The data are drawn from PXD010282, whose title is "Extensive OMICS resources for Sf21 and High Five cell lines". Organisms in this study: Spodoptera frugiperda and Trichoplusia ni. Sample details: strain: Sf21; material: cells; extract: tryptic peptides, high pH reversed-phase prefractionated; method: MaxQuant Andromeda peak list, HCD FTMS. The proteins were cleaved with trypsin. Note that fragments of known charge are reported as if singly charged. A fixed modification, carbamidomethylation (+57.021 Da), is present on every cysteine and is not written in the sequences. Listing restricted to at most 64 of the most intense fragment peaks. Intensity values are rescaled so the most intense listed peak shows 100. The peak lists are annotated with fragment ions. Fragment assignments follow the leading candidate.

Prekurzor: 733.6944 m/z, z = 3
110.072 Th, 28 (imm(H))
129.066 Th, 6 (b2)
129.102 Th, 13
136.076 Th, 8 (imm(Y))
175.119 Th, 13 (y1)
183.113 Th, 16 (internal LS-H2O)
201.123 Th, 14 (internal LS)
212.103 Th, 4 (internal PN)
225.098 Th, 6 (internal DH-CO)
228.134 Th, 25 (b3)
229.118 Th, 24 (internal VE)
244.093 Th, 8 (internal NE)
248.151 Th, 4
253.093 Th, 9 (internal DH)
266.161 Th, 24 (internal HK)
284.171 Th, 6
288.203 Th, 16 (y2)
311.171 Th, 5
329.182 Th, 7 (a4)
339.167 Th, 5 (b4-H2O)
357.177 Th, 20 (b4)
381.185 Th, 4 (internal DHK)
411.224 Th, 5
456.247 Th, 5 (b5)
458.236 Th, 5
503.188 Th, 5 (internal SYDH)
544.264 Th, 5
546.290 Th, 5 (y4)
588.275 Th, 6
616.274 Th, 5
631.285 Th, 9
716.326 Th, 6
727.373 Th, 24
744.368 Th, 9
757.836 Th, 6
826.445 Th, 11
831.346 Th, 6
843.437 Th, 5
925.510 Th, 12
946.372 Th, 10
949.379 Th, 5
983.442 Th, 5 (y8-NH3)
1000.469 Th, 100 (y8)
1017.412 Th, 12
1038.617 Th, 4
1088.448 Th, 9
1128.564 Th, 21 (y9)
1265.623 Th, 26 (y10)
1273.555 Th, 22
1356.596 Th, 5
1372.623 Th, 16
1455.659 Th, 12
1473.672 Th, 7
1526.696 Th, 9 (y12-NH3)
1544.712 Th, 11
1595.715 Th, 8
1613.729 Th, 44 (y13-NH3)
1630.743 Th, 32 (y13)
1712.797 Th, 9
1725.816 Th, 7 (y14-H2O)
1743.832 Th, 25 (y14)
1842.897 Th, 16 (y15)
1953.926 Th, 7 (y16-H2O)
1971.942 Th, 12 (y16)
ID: GAVEVLSYDHKPNNEEELR
Probability: 99%
Chemical formula: C94H147N27O34
Calculated mass: 2198.0604 Da
Error: +0.5 ppm
Cleavages seen: 11 of 18
Precursor neutral mass: 2198.061 Da
Stretches of unproven order: G1-A2, S7-D9, P12-E15